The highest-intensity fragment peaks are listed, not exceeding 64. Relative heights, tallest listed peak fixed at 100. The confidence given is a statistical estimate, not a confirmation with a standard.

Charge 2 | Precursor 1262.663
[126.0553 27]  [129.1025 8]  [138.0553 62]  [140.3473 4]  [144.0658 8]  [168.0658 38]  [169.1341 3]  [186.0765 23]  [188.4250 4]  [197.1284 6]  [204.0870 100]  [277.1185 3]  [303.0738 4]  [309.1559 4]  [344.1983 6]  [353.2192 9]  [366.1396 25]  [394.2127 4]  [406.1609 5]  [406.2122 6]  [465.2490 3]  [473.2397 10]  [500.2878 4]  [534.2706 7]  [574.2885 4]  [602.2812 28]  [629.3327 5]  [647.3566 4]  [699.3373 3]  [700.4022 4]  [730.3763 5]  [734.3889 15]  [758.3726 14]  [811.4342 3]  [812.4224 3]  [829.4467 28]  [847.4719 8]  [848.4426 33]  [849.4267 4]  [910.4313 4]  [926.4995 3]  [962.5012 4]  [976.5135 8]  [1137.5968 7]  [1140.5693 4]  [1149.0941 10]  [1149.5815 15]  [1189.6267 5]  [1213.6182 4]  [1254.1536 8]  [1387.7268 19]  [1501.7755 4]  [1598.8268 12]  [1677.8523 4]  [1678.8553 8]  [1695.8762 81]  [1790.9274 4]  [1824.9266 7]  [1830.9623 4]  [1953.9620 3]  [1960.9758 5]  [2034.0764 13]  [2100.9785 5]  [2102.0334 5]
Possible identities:
- VKPVFEEPPNPTNVEISLQQMK 99%
Modifications: none; Protein match: Tropomodulin-2 (TMOD2, Q9NZR1); Residues: 172-193; Organism: Homo sapiens; Measured neutral mass: 2523.311 Da; Stretches of unproven order: V1-F5, P11-T12, N13-V14, Q20-K22
Ion assignments:
[126.0553 27](unknown)  [129.1025 8](y1-H2O)  [138.0553 62](unknown)  [140.3473 4](unknown)  [144.0658 8](unknown)  [168.0658 38](unknown)  [169.1341 3](unknown)  [186.0765 23](unknown)  [188.4250 4](unknown)  [197.1284 6](unknown)  [204.0870 100](unknown)  [277.1185 3](unknown)  [303.0738 4](unknown)  [309.1559 4](int. PPN)  [344.1983 6](int. PVF)  [353.2192 9](unknown)  [366.1396 25](unknown)  [394.2127 4](unknown)  [406.1609 5](int. FEE)  [406.2122 6](y3)  [465.2490 3](unknown)  [473.2397 10](int. PVFE)  [500.2878 4](unknown)  [534.2706 7](y4)  [574.2885 4](unknown)  [602.2812 28](int. PVFEE)  [629.3327 5](unknown)  [647.3566 4](y5)  [699.3373 3](int. PVFEEP)  [700.4022 4](b6)  [730.3763 5](unknown)  [734.3889 15](y6)  [758.3726 14](unknown)  [811.4342 3](b7-H2O)  [812.4224 3](b7-NH3)  [829.4467 28](b7)  [847.4719 8](y7)  [848.4426 33](y15++)  [849.4267 4](unknown)  [910.4313 4](unknown)  [926.4995 3](b8)  [962.5012 4](unknown)  [976.5135 8](y8)  [1137.5968 7](b10)  [1140.5693 4](y20-NH3++)  [1149.0941 10](unknown)  [1149.5815 15](unknown)  [1189.6267 5](y10)  [1213.6182 4](unknown)  [1254.1536 8](parent-NH3++)  [1387.7268 19](y12)  [1501.7755 4](y13)  [1598.8268 12](y14)  [1677.8523 4](b15)  [1678.8553 8](y15-NH3)  [1695.8762 81](y15)  [1790.9274 4](b16)  [1824.9266 7](y16)  [1830.9623 4](unknown)  [1953.9620 3](y17)  [1960.9758 5](unknown)  [2034.0764 13](unknown)  [2100.9785 5](unknown)  [2102.0334 5](unknown)

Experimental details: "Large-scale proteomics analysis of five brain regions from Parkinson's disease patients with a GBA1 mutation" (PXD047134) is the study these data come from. The sample comes from Homo sapiens. Proteins were proteolysed with trypsin. The spectra come from Q Exactive HF, and fragmentation was by HCD.